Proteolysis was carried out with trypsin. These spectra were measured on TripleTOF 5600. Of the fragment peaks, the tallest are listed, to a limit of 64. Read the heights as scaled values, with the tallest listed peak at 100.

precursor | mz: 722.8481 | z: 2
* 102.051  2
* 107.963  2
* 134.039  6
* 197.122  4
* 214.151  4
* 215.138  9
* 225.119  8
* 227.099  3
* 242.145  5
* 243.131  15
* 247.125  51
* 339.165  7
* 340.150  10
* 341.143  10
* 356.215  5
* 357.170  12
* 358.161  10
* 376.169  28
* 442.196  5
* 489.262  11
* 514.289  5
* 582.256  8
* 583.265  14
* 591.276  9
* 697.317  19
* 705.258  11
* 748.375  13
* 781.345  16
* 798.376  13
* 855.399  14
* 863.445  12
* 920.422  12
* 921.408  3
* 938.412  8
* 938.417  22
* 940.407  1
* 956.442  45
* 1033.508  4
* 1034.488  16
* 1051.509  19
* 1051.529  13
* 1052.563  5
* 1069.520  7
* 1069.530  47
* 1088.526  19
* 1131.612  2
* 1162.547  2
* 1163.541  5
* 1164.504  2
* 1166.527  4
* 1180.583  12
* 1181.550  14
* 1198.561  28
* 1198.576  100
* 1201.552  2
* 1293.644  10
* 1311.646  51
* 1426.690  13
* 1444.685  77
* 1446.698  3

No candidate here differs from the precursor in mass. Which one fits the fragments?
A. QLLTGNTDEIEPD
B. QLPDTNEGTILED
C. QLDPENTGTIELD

Answer: C (QLDPENTGTIELD). b and y ions matched in the spectrum: 1 for A, 7 for B and 14 for C.

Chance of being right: 0.99
Ion assignments:
| m/z | ion |
|---|---|
| 247.13 | y2 +LD |
| 376.17 | y3 +E |
| 489.26 | y4 +I |
| 748.38 | y7 +TGT |
| 1088.53 | y10 +PEN |
| 357.17 | b3 +QLD |
| 583.27 | b5 +PE |
| 697.32 | b6 +N |
| 798.38 | b7 +T |
| 855.40 | b8 +G |
| 956.44 | b9 +T |
| 1069.52 | b10 +I |
| 1198.56 | b11 +E |
| 1311.65 | b12 +L |
| 358.16 | y3-H2O |
| 225.12 | b2-NH3 |
| 339.17 | b3-H2O |
| 340.15 | b3-NH3 |
| 781.35 | b7-NH3 |
| 938.42 | b9-H2O |
| 1051.51 | b10-H2O |
| 1181.55 | b11-NH3 |
| 1293.64 | b12-H2O |
| 214.15 | a2 |
| 1444.69 | p |
| 215.14 | internal TI |
| 442.20 | internal PENT |